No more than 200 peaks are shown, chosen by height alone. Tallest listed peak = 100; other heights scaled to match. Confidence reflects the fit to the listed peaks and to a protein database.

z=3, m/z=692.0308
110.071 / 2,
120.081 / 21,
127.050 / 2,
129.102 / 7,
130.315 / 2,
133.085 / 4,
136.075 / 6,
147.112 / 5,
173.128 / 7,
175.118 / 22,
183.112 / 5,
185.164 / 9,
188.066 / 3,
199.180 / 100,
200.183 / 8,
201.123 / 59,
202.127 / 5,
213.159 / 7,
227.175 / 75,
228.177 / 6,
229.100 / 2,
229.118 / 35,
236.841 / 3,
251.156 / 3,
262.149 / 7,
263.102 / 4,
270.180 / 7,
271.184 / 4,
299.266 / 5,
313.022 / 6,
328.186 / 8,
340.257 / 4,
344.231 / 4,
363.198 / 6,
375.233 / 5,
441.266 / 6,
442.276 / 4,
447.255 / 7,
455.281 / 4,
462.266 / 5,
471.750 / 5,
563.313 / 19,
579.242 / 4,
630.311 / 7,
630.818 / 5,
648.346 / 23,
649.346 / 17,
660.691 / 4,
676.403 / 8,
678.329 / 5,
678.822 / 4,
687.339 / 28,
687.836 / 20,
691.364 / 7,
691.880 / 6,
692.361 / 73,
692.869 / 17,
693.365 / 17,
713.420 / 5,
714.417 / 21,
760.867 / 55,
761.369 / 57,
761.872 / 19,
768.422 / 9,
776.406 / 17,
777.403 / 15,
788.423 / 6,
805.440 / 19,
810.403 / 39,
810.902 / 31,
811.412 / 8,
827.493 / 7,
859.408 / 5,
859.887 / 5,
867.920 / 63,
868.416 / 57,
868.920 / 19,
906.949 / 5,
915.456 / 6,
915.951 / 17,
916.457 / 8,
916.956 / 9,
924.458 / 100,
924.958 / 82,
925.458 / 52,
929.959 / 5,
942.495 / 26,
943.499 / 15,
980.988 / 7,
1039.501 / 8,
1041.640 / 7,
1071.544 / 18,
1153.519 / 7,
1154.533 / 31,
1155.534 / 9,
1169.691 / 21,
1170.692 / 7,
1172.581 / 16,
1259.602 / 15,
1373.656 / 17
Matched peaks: y1 +R = 175.12; y3 +ST = 363.20; y4 +V = 462.27; y5 +T = 563.31; y6 +L = 676.40; y7 +E = 805.44; y8 +H = 942.50; y8++ = 471.75; y9 +E = 1071.54; y10 +T = 1172.58; y11 +S = 1259.60; y11++ = 630.31; y12 +N = 1373.66; y12++ = 687.34; y13++ +F = 760.87; y14++ +V = 810.40; y15++ +D = 867.92; y16++ +L = 924.46; y17++ +L = 980.99; b2 +LL = 227.18; b3 +L = 340.26; b4 +D = 455.28; y7-NH3 = 788.42; y12-H2O++ = 678.33; y12-NH3++ = 678.82; y15-NH3++ = 859.41; y16-H2O++ = 915.46; y16-NH3++ = 915.95; a2 = 199.18; int TV-CO = 173.13; int TV-H2O = 183.11; int TV = 201.12; int LD = 229.12; int LDV = 328.19; int LLDV = 441.27; imm H = 110.07; imm F = 120.08; a2 13C = 200.18; int TV 13C = 202.13; b2 13C = 228.18; y11++ 13C = 630.82; y12++ 13C = 687.84; y13++ 13C = 761.37; y13++ 13C2 = 761.87; y14++ 13C = 810.90; y15++ 13C = 868.42; y15++ 13C2 = 868.92; y16-NH3++ 13C = 916.46; y16-NH3++ 13C2 = 916.96; y16++ 13C = 924.96; y16++ 13C2 = 925.46; y8 13C = 943.50
Likeliest peptide: LLLDVFNSTEHELTVSTR
Estimated confidence: 0.99
Alternative assignments: none
Elemental formula: C91H148N24O31
Calculated mass: 2073.0742 Da
Bonds covered: 16 of 17

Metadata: Sample origin: Homo sapiens. Fragmentation | HCD.